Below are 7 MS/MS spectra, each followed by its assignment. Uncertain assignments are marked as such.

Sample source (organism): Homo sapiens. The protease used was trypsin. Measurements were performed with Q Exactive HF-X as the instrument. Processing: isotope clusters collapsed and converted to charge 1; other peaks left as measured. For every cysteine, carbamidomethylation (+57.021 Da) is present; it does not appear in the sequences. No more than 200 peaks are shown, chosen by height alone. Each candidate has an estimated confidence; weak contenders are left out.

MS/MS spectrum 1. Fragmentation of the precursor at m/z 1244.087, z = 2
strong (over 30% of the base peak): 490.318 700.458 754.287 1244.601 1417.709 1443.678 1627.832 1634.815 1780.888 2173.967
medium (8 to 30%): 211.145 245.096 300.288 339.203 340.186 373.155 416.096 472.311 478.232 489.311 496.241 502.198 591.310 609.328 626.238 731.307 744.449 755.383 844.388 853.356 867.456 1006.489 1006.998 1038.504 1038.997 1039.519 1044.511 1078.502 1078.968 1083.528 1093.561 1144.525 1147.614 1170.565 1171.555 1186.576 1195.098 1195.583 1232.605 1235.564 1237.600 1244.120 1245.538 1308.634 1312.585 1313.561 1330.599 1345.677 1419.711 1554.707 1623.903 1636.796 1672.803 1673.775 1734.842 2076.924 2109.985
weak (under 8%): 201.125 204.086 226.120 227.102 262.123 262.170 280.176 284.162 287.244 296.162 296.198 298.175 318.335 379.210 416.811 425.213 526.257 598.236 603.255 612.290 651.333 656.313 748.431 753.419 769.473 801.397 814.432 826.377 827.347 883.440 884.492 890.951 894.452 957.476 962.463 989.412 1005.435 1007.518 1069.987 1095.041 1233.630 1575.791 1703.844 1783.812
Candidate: LSLPM[Oxidation]QETQLCSTDS[Phospho]PLPLEK[Label:2H(4)]
Assignment confidence: near certain
Competing matches: none
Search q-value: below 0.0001
Organism: Homo sapiens
Measured neutral mass: 2486.159 Da
Order not fixed by the main ion series: L1-S2, M5-E7, T8-Q9, T13-D14, P16-L17, P18-L19, E20-K21
Assignments:
y_4+: 490.318
y_18+: 2173.967
y_6+: 700.458
y_12+: 1443.678
y_18-CH4SO+: 2109.985
y_18-H3PO4++: 1038.504
y_14+: 1672.803
y_18-H3PO4++ 13C: 1038.997
p-H3PO4++: 1195.098
int. PM[Oxidation]: 245.096
y_7+: 867.456
int. PLE: 340.186
y_11-NH3+: 1313.561
y_10+: 1170.565
int. PM[Oxidation]QE: 502.198
int. PM[Oxidation]Q: 373.155
y_18-H2O++: 1078.502
y_13-NH3+: 1554.707
y_11+: 1330.599
y_11-H3PO4+: 1232.605
y_18-NH3++: 1078.968
y_12-H3PO4+: 1345.677
b_9+: 1044.511
y_9+: 1083.528
int. PM[Oxidation]QETQ: 731.307
p-NH3++: 1235.564
y_4-H2O+: 472.311
int. LP: 211.145
y_11-H2O+: 1312.585
y_17+: 2076.924
y_15-H2O+: 1783.812
y_7-H3PO4+: 769.473
y_15-H3PO4+: 1703.844
y_19-H3PO4++: 1095.041
y_8-H3PO4+: 884.492
b_3-H2O+: 296.198
int. SLP: 298.175
y_2-H2O+: 262.170
b_2+: 201.125
y_2+: 280.176

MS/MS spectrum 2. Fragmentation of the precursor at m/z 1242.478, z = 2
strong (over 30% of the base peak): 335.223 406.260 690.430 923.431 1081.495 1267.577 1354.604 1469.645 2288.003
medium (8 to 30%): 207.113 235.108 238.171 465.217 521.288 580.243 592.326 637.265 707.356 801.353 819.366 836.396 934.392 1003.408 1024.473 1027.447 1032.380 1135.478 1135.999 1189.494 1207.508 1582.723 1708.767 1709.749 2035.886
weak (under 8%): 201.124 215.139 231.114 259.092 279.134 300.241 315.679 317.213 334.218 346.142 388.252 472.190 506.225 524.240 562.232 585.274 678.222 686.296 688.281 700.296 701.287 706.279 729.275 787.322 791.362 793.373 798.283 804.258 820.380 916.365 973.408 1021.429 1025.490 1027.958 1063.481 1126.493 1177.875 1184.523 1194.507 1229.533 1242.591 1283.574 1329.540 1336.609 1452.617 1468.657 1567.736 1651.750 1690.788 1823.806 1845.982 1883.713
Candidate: SFFT[Phospho]DGS[Phospho]LDSWGTSEDADAPSK[Label:2H(4)]
Assignment confidence: very likely
Competing matches: S[Phospho]FFTDGS[Phospho]LDSWGTSEDADAPSK[Label:2H(4)] - long shot
The doubt is over which residue is modified.
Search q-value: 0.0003
Organism: Homo sapiens
Measured neutral mass: 2482.941 Da
Order not fixed by the main ion series: S1-F2, F3-D5, G6-S7, S21-K22
Assignments for the first candidate:
y_11+: 1081.495
y_3+: 335.223
y_13+: 1354.604
y_12+: 1267.577
y_4+: 406.260
y_14+: 1469.645
y_9+: 923.431
y_7+: 707.356
b_2+: 235.108
y_6+: 592.326
b_9-H3PO4+: 1032.380
y_17-H3PO4+: 1708.767
y_10+: 1024.473
a_2+: 207.113
y_5+: 521.288
y_8-NH3+: 819.366
y_15+: 1582.723
b_5-H3PO4+: 580.243
b_4-H3PO4+: 465.217
b_6-H3PO4+: 637.265
y_8+: 836.396
y_2+: 238.171
b_5+: 678.222
y_11-H2O+: 1063.481
y_16-H3PO4+: 1651.750
y_13-H2O+: 1336.609
y_3-H2O+: 317.213
y_18-H3PO4+: 1823.806
b_7-H3PO4+: 804.258
y_14-NH3+: 1452.617
y_4-H2O+: 388.252

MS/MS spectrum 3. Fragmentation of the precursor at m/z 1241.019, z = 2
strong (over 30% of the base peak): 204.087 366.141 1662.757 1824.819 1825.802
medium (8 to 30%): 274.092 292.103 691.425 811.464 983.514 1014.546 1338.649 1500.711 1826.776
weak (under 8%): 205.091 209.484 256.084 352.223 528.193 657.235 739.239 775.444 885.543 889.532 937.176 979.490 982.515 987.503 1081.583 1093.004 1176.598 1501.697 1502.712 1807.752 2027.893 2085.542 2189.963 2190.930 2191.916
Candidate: CMETTPS[Phospho]LACANK[Label:2H(4)]CVFCWR[Label:13C(6)]
Assignment confidence: long shot
Competing matches: CMET[Phospho]TPSLACANK[Label:2H(4)]CVFCWR[Label:13C(6)] - long shot; CMETT[Phospho]PSLACANK[Label:2H(4)]CVFCWR[Label:13C(6)] - long shot
The doubt is over which residue is modified.
Measured neutral mass: 2480.023 Da
Assignments for the first candidate:
y_17+: 2189.963
b_15+: 1807.752

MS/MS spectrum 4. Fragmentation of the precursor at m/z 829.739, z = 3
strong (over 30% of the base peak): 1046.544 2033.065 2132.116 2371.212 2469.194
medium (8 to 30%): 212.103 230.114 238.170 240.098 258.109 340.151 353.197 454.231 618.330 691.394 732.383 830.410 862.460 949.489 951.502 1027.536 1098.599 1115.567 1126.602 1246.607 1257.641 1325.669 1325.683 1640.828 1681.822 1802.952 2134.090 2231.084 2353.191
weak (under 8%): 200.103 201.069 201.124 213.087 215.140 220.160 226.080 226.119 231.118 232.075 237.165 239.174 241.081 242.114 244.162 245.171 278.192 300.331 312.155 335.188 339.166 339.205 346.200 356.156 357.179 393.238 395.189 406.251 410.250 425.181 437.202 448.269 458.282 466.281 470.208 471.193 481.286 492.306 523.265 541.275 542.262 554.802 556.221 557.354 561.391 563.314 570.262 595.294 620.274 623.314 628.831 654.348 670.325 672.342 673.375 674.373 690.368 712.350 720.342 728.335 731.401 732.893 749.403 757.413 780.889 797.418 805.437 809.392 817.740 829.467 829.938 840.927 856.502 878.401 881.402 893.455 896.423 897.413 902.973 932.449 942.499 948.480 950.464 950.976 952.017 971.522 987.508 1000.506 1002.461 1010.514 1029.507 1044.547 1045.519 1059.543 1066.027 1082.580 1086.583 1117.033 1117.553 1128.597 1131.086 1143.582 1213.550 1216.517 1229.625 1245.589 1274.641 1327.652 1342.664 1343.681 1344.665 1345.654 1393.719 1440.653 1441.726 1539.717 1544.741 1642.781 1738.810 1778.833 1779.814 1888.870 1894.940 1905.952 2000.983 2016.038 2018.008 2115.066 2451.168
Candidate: QEVMVR[Label:13C(6)]PPTVMS[Phospho]PSGNPQLDSK[Label:2H(4)]
Assignment confidence: near certain
Competing matches: none
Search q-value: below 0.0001
Organism: Homo sapiens
Measured neutral mass: 2486.195 Da
Order not fixed by the main ion series: Q1-E2, V5-R6, P7-T9, V10-M11, P17-Q18, S21-K22
Assignments:
y_10+: 1046.544
y_20-H3PO4+: 2132.116
y_19-H3PO4+: 2033.065
y_6+: 691.394
y_12-H3PO4+: 1246.607
b_6-NH3+: 732.383
b_10-NH3+: 1126.602
y_20++: 1115.567
y_2+: 238.170
y_16-H3PO4+: 1640.828
b_9-NH3+: 1027.536
y_18-H3PO4++: 951.502
y_17-H3PO4+: 1802.952
y_8+: 862.460
b_2+: 258.109
b_3-NH3+: 340.151
b_2-H2O+: 240.098
y_9+: 949.489
y_3+: 353.197
int. PQLD: 454.231
int. NP: 212.103
b_11-NH3+: 1257.641
a_2+: 230.114
y_16+: 1738.810
b_3+: 357.179
y_4+: 466.281
b_2-NH3+: 241.081
int. PQ: 226.119
b_4-NH3+: 471.193
y_19++: 1066.027
b_12-H3PO4+: 1343.681
b_6-H2O+: 731.401
b_3-H2O+: 339.166
y_7+: 805.437
b_16-H2O+: 1778.833
b_6+: 749.403
b_10-H2O++: 563.314
y_18++: 1000.506
y_10-NH3+: 1029.507
b_9+: 1044.547
b_12-H3PO4++: 672.342
int. VMVR[Label:13C(6)]: 492.306
int. PSG: 242.114
int. MVR[Label:13C(6)]: 393.238
y_2-H2O+: 220.160
y_2+ 13C: 239.174
y_6++: 346.200
b_4-H2O+: 470.208
int. TV: 201.124
b_18-H2O++: 1002.461
int. PQL: 339.205
y_11+: 1213.550
y_6-NH3+: 674.373
y_21-H3PO4++: 1131.086
int. PSGN: 356.156
b_16-NH3+: 1779.814
b_5-NH3+: 570.262
y_6-H2O+: 673.375
int. VM: 231.118
y_3-H2O+: 335.188
b_11-H2O++: 628.831
y_4-H2O+: 448.269
int. R[Label:13C(6)]PPT: 458.282

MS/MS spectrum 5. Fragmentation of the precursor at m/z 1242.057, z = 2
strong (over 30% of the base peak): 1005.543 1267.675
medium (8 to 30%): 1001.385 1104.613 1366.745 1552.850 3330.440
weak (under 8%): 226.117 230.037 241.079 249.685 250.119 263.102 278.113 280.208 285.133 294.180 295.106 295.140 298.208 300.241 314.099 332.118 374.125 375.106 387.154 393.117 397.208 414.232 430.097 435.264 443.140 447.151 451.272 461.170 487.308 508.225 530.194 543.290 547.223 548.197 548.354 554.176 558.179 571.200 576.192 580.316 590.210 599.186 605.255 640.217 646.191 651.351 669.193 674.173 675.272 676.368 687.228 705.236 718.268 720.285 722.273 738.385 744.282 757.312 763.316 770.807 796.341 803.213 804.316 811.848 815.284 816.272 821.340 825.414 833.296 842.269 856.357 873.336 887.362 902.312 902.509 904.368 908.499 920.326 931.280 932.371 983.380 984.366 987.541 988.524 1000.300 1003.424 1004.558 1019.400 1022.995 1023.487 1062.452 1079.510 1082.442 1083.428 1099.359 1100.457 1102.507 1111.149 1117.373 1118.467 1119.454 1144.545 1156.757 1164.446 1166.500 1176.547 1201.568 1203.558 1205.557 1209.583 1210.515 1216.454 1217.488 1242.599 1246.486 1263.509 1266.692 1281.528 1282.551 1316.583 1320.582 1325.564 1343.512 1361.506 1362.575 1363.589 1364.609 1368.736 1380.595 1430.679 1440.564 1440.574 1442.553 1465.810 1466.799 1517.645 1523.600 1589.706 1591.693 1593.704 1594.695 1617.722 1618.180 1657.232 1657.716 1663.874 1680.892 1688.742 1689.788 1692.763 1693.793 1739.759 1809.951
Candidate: DFS[Phospho]DEEQSVVYVPGISAEGNVR[Label:13C(6)]
Assignment confidence: near certain
Competing matches: none
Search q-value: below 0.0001
Organism: Homo sapiens
Measured neutral mass: 2482.099 Da
Order not fixed by the main ion series: D1-F2, D4-E5, G14-I15, G19-N20, V21-R22
Assignments:
y_10+: 1005.543
y_12+: 1267.675
y_13+: 1366.745
y_11+: 1104.613
y_15+: 1552.850
y_7+: 738.385
b_7-H3PO4+: 833.296
b_9-H3PO4+: 1019.400
b_6-H3PO4+: 705.236
b_10-H3PO4+: 1118.467
y_14+: 1465.810
b_8-H3PO4+: 920.326
b_11-H3PO4+: 1281.528
y_4+: 451.272
b_12-H3PO4+: 1380.595
y_16+: 1680.892
b_5-H3PO4+: 576.192
y_9+: 908.499
y_10-NH3+: 988.524
y_17+: 1809.951
b_9-H2O+: 1099.359
y_10-H2O+: 987.541
b_6+: 803.213
y_6+: 651.351
b_8-H2O+: 1000.300
b_4-H3PO4+: 447.151
b_11-H2O+: 1361.506
b_7+: 931.280
b_10+: 1216.454
b_5+: 674.173
y_16-NH3+: 1663.874
y_20-NH3++: 1102.507
b_9+: 1117.373
b_2+: 263.102
int. EEQ: 387.154
y_5+: 580.316
y_2+: 280.208
b_3+: 430.097

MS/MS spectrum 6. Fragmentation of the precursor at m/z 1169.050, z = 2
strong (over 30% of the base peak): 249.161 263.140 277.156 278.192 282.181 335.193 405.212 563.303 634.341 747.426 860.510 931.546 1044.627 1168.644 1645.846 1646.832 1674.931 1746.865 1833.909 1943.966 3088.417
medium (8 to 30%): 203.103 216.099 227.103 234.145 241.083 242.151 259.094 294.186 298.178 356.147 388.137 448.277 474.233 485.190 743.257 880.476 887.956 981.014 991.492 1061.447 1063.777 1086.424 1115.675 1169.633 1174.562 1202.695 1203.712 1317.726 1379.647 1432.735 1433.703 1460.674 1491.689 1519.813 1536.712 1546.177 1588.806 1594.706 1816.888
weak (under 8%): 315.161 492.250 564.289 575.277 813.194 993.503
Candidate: YIQSTGS[Phospho]SDDSALALLADITSK at M+1
Assignment confidence: likely
Competing matches: YIQSTGSS[Phospho]DDSALALLADITSK at M+1 - long shot
The doubt is over which residue is modified.
Organism: Homo sapiens
Measured neutral mass: 2336.085 Da (M+1 peak)
Assignments for the first candidate:
y_7+: 747.426
y_6+: 634.341
y_9+: 931.546
y_8+: 860.510
a_2+: 249.161
b_3+: 405.212
y_3+: 335.193
y_19-H3PO4+: 1833.909
y_5+: 563.303
b_2+: 277.156
y_18-H3PO4+: 1746.865
y_10+: 1044.627
y_11+: 1115.675
y_4+: 448.277
y_13+: 1317.726
y_2+: 234.145
int. QS: 216.099
b_4-H2O+: 474.233
y_16-H3PO4+: 1588.806
y_12+: 1202.695
b_15-H3PO4+: 1491.689
int. IQ: 242.151
b_5-H2O+: 575.277
b_4+: 492.250

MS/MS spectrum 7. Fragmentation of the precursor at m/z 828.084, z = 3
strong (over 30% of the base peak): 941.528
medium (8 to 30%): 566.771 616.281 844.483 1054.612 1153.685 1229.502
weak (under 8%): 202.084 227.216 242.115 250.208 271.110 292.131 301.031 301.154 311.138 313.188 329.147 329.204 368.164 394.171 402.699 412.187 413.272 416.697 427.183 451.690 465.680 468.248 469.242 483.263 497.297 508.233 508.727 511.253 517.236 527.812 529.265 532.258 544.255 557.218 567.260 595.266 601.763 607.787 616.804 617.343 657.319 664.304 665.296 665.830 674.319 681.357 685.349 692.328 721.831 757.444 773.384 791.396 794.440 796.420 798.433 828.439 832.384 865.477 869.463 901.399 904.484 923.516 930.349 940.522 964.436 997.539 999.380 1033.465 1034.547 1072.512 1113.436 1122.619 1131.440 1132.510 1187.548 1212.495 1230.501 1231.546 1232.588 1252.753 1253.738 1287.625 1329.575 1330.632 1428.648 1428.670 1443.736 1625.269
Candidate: S[Phospho]PR[Label:13C(6)]PAS[Phospho]PASNVVVLPSGSTVYVK[Label:2H(4)]
Assignment confidence: near certain
Competing matches: none
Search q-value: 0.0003
Organism: Homo sapiens
Measured neutral mass: 2481.230 Da
Order not fixed by the main ion series: S1-R3, P4-A5, S6-A8, S9-N10, G17-V20, V22-K23
Assignments:
y_9+: 941.528
b_11-H3PO4++: 566.771
y_11+: 1153.685
y_10+: 1054.612
y_8+: 844.483
y_12+: 1252.753
b_3+: 427.183
b_6-H3PO4+: 664.304
b_10-H3PO4++: 517.236
b_10+: 1131.440
y_3+: 413.272
b_13-H3PO4++: 665.830
b_8-H3PO4+: 832.384
int. PR[Label:13C(6)]PAS[Phospho]P: 692.328
b_12++: 665.296
b_12+: 1329.575
b_11-H2O+: 1212.495
b_9-H2O+: 999.380
int. PSGSTV: 529.265
b_5-H3PO4+: 497.297
b_8-H3PO4++: 416.697
y_7+: 757.444
b_10-H2O++: 557.218
int. PSGS: 329.147
int. PASNV: 469.242
b_10-H3PO4+: 1033.465
int. SN: 202.084
y_10++: 527.812
int. SNV: 301.154
y_9-H2O+: 923.516
b_3-H3PO4+: 329.204
b_5+: 595.266
b_10-H2O+: 1113.436
b_8++: 465.680
b_13+: 1428.648
y_2+: 250.208
int. NVV: 313.188
int. PSG: 242.115